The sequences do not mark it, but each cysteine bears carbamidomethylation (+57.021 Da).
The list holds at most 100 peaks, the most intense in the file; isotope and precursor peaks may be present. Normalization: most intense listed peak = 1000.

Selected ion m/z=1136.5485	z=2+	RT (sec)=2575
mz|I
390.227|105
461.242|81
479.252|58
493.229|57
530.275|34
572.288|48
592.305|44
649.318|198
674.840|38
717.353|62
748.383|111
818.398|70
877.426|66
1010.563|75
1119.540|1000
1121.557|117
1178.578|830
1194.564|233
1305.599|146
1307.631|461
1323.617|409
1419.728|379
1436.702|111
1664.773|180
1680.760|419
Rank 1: LTYTLDEIEGP(+15.99)FEVGSDGSVK 0.55
Peaks accounted for: 592.305 y6, 649.318 y7, 748.383 y8, 877.426 y9, 1194.564 y12, 1323.617 y13, 1436.702 y14, 1680.760 y16, 479.252 b4, 1119.540 y11-H2O, 1305.599 y13-H2O, 461.242 b4-H2O, 818.398 b7-H2O, 493.229 YTLD internal

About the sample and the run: Organism(s): Arabidopsis thaliana. Recorded for this sample: strain: Col-0; time: 2.5 weeks growth; medium: soil, 16 hour photoperiod. Enzyme: trypsin. For these measurements the instrument was Q Exactive.